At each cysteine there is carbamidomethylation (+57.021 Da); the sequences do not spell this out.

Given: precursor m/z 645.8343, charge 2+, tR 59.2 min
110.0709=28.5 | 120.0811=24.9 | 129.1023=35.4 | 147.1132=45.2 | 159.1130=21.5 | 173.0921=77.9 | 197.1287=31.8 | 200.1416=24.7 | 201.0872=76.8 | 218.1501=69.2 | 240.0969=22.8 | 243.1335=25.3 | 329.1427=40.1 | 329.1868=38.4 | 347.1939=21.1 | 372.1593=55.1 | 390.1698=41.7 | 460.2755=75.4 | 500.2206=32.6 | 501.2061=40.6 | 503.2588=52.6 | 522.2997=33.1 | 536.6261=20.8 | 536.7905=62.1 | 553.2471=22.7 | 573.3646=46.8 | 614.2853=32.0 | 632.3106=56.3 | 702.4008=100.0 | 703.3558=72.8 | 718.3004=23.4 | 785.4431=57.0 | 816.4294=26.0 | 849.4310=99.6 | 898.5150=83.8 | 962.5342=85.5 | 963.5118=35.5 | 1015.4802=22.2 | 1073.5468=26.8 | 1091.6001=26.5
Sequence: AEQLM(+15.99)EILEAK
Probability correct: 0.99
PTMs: oxidation on M5
Molecular formula: C55H95N13O20S
Mass error: +0.3 ppm
Intensity explained: 62%
Bonds covered: 9 of 10
Order not fixed by the main ion series: A1-E2
Ions assigned:
y6: 702.40
y7: 849.43
y8: 962.53
a2: 173.09
b2: 201.09
y4: 460.28
y2: 218.15
y9-18^2: 536.79
y7-64: 785.44
LM(+15.99)E-18 internal: 372.16
y5: 573.36
y1: 147.11
LM(+15.99)E internal: 390.17
b3: 329.14
y3-18: 329.19
y1-18: 129.10
y9-17: 1073.55
EI internal: 243.13
y2-18: 200.14
b6: 718.30
y3: 347.19

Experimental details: Species of origin: Rattus norvegicus. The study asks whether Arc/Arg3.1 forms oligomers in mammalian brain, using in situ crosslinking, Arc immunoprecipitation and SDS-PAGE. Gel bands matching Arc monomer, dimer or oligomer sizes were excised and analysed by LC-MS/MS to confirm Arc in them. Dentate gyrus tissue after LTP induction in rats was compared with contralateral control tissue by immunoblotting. Digestion protease: trypsin. Which instrument and fragmentation? Orbitrap Exploris 480 and HCD.